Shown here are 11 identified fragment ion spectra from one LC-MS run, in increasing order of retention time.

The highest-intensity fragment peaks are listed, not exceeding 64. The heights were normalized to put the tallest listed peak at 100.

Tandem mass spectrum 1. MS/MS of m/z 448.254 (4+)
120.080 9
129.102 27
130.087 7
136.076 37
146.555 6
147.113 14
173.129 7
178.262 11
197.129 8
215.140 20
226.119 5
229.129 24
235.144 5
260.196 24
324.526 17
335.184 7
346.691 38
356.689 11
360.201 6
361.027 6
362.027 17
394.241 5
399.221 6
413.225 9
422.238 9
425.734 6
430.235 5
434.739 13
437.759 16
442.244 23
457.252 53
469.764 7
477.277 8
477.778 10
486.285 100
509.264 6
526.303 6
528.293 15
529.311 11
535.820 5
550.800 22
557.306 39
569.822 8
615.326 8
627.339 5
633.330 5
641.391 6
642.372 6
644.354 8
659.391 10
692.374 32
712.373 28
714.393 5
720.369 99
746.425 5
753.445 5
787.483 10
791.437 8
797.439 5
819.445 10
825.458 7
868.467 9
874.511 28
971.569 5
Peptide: SLREAYVPSKQRDLK
Reliability: 99%
Next best: none
Identified fragments: 147.11 [y1], 260.20 [y2], 659.39 [y5], 787.48 [y6], 394.24 [y6^2+], 874.51 [y7], 437.76 [y7^2+], 971.57 [y8], 486.29 [y8^2+], 324.53 [y8^3+], 535.82 [y9^2+], 557.31 [b5], 720.37 [b6], 819.45 [b7], 129.10 [y1-H2O], 130.09 [y1-NH3], 477.28 [y8-H2O^2+], 477.78 [y8-NH3^2+], 644.35 [y11-NH3^2+], 173.13 [a2], 529.31 [a5], 692.37 [a6], 791.44 [a7], 197.13 [VP internal], 528.29 [KQRD internal], 712.37 [PSKQRD internal], 136.08 [imm(Y)]

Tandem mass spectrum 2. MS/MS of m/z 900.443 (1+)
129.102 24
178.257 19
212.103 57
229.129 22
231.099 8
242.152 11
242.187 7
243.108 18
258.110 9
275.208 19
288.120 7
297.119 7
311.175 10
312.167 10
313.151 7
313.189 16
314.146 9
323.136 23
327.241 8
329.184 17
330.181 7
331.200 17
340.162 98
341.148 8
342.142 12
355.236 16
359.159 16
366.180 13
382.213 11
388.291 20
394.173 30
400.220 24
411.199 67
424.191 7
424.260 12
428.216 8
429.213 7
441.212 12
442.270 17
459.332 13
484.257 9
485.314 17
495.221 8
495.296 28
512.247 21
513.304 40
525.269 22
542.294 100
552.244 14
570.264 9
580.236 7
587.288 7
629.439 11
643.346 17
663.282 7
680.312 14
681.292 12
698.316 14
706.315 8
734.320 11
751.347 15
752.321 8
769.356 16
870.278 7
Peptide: AGETPNQAL
Reliability: 99%
Next best: none
Identified fragments: 331.20 [y3], 542.29 [y5], 643.35 [y6], 258.11 [b3], 359.16 [b4], 698.32 [b7], 769.36 [b8], 313.19 [y3-H2O], 428.22 [y4-NH3], 525.27 [y5-NH3], 341.15 [b4-H2O], 552.24 [b6-H2O], 681.29 [b7-NH3], 751.35 [b8-H2O], 752.32 [b8-NH3], 288.12 [GET internal], 313.15 [TPN internal], 314.15 [NQA internal], 340.16 [PNQ internal], 411.20 [PNQA internal], 441.21 [TPNQ internal]

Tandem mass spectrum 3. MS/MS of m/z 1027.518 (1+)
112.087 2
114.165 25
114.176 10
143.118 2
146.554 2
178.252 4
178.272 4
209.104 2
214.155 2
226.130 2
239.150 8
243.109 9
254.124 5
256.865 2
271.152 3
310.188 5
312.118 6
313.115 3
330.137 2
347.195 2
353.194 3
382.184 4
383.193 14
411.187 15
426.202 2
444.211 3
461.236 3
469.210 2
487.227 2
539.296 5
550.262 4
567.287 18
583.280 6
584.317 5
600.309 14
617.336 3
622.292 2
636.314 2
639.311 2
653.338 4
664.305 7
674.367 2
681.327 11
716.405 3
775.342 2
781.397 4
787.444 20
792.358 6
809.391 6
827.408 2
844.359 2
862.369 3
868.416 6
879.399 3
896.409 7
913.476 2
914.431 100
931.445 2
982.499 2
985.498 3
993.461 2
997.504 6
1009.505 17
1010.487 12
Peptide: (pyro)-QEAVRNQSL
Reliability: 99%
Next best: none
Identified fragments: 347.20 [y3], 461.24 [y4], 617.34 [y5], 716.41 [y6], 787.44 [y7], 312.12 [b3], 411.19 [b4], 567.29 [b5], 681.33 [b6], 809.39 [b7], 896.41 [b8], 444.21 [y4-NH3], 600.31 [y5-NH3], 550.26 [b5-NH3], 664.31 [b6-NH3], 792.36 [b7-NH3], 879.40 [b8-NH3], 383.19 [a4], 539.30 [a5], 653.34 [a6], 781.40 [a7], 1009.51 [precursor-H2O], 1010.49 [precursor-NH3], 112.09 [imm(R-NH3)]

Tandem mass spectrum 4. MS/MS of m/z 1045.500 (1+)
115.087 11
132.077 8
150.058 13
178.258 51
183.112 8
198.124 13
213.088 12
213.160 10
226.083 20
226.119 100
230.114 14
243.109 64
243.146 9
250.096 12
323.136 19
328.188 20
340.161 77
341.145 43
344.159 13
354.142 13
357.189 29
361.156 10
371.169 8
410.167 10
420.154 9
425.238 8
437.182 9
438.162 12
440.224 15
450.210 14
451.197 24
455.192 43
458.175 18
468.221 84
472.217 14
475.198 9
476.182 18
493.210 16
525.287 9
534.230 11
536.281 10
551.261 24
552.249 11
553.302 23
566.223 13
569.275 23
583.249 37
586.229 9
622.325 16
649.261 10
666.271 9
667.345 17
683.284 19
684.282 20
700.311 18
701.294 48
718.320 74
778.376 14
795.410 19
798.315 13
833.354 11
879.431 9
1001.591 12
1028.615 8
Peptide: IVDPQNQTM
Reliability: 99%
Next best: none
Identified fragments: 150.06 [y1], 493.21 [y4], 718.32 [y6], 833.35 [y7], 213.16 [b2], 328.19 [b3], 425.24 [b4], 553.30 [b5], 667.35 [b6], 795.41 [b7], 361.16 [y3-H2O], 475.20 [y4-H2O], 476.18 [y4-NH3], 700.31 [y6-H2O], 701.29 [y6-NH3], 536.28 [b5-NH3], 778.38 [b7-NH3], 879.43 [b8-NH3], 340.16 [PQN internal], 341.15 [DPQ internal], 344.16 [NQT internal], 371.17 [QNQ internal], 455.19 [DPQN internal], 468.22 [PQNQ internal], 472.22 [QNQT internal], 569.28 [PQNQT internal]

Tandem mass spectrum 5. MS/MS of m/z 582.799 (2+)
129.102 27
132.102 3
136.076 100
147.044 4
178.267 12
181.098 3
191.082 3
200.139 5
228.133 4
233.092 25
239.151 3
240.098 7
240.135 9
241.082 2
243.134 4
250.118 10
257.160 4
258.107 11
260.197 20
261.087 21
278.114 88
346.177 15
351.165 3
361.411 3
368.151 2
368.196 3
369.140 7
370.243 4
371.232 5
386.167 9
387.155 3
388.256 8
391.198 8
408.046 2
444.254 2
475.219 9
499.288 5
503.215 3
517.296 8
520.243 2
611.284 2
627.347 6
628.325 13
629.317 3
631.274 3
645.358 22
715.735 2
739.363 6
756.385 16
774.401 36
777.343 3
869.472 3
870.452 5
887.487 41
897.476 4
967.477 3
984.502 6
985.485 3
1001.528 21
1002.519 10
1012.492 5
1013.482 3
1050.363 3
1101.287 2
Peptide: YNIEQEQKL
Reliability: 99%
Next best: none
Identified fragments: 132.10 [y1], 260.20 [y2], 388.26 [y3], 517.30 [y4], 645.36 [y5], 774.40 [y6], 887.49 [y7], 1001.53 [y8], 278.11 [b2], 391.20 [b3], 520.24 [b4], 777.34 [b6], 370.24 [y3-H2O], 371.23 [y3-NH3], 499.29 [y4-H2O], 627.35 [y5-H2O], 756.39 [y6-H2O], 869.47 [y7-H2O], 870.45 [y7-NH3], 984.50 [y8-NH3], 261.09 [b2-NH3], 503.22 [b4-NH3], 631.27 [b5-NH3], 250.12 [a2], 200.14 [NI-CO internal], 228.13 [NI internal], 240.10 [EQ-H2O internal], 243.13 [IE internal], 257.16 [QK internal], 258.11 [EQ internal], 369.14 [EQE-H2O internal], 386.17 [QEQ internal], 387.16 [EQE internal], 136.08 [imm(Y)]

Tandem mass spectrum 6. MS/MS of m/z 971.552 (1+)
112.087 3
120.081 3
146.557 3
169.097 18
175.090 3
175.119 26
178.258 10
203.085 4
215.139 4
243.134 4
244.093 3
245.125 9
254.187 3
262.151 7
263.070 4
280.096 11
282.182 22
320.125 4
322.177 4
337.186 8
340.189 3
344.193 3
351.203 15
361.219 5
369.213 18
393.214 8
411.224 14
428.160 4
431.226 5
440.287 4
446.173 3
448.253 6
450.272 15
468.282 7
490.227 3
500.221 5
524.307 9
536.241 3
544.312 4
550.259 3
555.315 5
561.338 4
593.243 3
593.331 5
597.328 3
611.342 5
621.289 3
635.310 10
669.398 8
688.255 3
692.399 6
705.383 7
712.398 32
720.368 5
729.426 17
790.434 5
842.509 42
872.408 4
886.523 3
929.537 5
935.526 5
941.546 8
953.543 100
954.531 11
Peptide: EIPALSVSR
Reliability: 99%
Next best: none
Identified fragments: 175.12 [y1], 262.15 [y2], 361.22 [y3], 448.25 [y4], 561.34 [y5], 729.43 [y7], 842.51 [y8], 243.13 [b2], 340.19 [b3], 411.22 [b4], 524.31 [b5], 611.34 [b6], 431.23 [y4-NH3], 544.31 [y5-NH3], 712.40 [y7-NH3], 393.21 [b4-H2O], 593.33 [b6-H2O], 692.40 [b7-H2O], 215.14 [a2], 953.54 [precursor-H2O], 954.53 [precursor-NH3], 169.10 [PA internal], 282.18 [IPA internal], 369.21 [PALS internal], 468.28 [PALSV internal], 555.32 [PALSVS internal], 112.09 [imm(R-NH3)]

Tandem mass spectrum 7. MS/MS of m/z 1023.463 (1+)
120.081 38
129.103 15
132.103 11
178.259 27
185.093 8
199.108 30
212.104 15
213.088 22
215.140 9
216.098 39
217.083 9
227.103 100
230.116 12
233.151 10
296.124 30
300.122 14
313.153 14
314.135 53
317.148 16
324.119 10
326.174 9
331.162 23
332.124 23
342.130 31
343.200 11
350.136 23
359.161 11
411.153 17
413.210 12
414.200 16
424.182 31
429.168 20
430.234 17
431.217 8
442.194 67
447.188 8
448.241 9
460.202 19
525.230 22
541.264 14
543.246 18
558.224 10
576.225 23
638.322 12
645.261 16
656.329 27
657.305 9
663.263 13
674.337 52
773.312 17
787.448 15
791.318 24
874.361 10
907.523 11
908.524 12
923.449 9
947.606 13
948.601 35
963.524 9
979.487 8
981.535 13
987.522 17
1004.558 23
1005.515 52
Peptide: FSDPESQTL
Reliability: 99%
Next best: none
Identified fragments: 132.10 [y1], 233.15 [y2], 448.24 [y4], 674.34 [y6], 350.14 [b3], 447.19 [b4], 576.23 [b5], 663.26 [b6], 791.32 [b7], 215.14 [y2-H2O], 343.20 [y3-H2O], 430.23 [y4-H2O], 431.22 [y4-NH3], 656.33 [y6-H2O], 657.31 [y6-NH3], 558.22 [b5-H2O], 645.26 [b6-H2O], 773.31 [b7-H2O], 874.36 [b8-H2O], 296.12 [PES-H2O internal], 300.12 [SDP internal], 314.14 [PES internal], 317.15 [SQT internal], 324.12 [DPE-H2O internal], 342.13 [DPE internal], 442.19 [PESQ internal], 543.25 [PESQT internal], 120.08 [imm(F)]

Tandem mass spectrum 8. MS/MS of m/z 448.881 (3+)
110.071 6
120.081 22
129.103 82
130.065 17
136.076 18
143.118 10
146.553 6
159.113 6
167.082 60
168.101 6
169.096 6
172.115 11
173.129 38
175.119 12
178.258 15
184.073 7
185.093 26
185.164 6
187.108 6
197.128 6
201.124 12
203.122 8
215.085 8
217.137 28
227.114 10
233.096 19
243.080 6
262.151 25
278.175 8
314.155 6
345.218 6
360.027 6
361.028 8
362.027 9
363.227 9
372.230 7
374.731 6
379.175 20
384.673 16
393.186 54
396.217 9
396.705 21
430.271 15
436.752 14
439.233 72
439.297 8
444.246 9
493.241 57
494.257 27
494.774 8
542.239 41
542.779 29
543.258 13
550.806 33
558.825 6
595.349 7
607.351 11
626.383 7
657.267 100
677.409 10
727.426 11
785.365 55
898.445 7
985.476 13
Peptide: EMVSLKDYCTR
Reliability: 99%
Next best: none
Identified fragments: 175.12 [y1], 379.18 [y3], 542.24 [y4], 657.27 [y5], 785.37 [y6], 393.19 [y6^2+], 898.45 [y7], 985.48 [y8], 493.24 [y8^2+], 542.78 [y9^2+], 384.67 [y6-NH3^2+], 243.08 [b2-H2O], 233.10 [a2], 444.25 [SLKD internal], 136.08 [imm(Y)]

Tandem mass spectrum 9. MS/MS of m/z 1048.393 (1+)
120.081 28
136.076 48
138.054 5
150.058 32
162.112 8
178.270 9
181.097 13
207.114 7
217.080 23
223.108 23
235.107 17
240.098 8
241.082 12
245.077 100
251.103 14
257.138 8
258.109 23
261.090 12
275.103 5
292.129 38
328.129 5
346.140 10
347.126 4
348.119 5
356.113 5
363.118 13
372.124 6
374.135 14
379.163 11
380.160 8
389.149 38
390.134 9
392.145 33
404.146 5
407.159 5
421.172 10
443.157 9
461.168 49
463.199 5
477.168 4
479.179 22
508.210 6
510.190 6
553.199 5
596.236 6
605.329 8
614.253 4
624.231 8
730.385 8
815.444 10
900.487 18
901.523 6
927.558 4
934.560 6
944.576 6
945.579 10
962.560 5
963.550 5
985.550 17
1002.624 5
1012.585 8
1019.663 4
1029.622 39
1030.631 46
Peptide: DEFSYQEM
Reliability: 98%
Next best: none
Identified fragments: 150.06 [y1], 407.16 [y3], 245.08 [b2], 392.15 [b3], 479.18 [b4], 261.09 [y2-H2O], 389.15 [y3-H2O], 553.20 [y4-NH3], 461.17 [b4-H2O], 624.23 [b5-H2O], 217.08 [a2], 379.16 [SYQ internal], 421.17 [YQE internal], 120.08 [imm(F)], 136.08 [imm(Y)]

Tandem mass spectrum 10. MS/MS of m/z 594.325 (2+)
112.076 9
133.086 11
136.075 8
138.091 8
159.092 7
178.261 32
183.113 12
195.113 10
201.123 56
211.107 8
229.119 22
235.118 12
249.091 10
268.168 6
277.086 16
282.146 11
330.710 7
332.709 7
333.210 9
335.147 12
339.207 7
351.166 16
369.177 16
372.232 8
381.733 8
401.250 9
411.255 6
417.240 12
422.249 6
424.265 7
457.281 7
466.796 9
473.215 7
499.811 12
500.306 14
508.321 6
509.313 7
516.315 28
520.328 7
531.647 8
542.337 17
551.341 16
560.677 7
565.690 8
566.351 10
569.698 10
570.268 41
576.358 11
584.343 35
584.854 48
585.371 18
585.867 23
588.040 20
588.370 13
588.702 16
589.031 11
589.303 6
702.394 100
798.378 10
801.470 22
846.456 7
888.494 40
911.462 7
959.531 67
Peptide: EVASVWVERI
Reliability: 99%
Next best: none
Identified fragments: 516.32 [y4], 702.39 [y5], 888.49 [y7], 959.53 [y8], 229.12 [b2], 211.11 [b2-H2O], 282.15 [b3-H2O], 369.18 [b4-H2O], 201.12 [a2], 159.09 [imm(W)]

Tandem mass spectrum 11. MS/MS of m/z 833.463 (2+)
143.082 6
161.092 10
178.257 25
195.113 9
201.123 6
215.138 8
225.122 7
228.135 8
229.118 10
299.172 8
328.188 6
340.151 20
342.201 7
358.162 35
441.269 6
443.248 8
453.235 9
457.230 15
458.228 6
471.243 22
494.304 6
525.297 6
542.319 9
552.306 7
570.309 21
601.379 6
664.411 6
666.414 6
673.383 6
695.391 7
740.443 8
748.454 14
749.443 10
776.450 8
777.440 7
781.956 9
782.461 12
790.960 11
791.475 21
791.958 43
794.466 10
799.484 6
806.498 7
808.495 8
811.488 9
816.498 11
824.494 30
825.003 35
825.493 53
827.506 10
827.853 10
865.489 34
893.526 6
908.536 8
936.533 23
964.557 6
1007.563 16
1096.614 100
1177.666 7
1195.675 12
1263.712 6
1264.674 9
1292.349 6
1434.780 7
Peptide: ELDLVPGRSPISVAAAA
Reliability: 90%
Next best: none
Identified fragments: 161.09 [y2], 1096.61 [y12], 1195.68 [y13], 358.16 [b3], 471.24 [b4], 570.31 [b5], 1177.67 [b11], 1264.67 [b12], 1434.78 [b14], 143.08 [y2-H2O], 225.12 [b2-H2O], 340.15 [b3-H2O], 453.24 [b4-H2O], 552.31 [b5-H2O], 673.38 [b13-H2O^2+], 215.14 [a2], 443.25 [a4], 542.32 [a5], 328.19 [DLV internal], 342.20 [LDL internal], 441.27 [LDLV internal]

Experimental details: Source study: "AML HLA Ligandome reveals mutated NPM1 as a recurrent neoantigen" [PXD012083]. The specimen is from Homo sapiens. Sample details: clinical group: acute myeloid leukemia; extract: HLA-bound peptides (immunoprecipitation). The peptides were analyzed without enzymatic digestion. Fragmentation: HCD.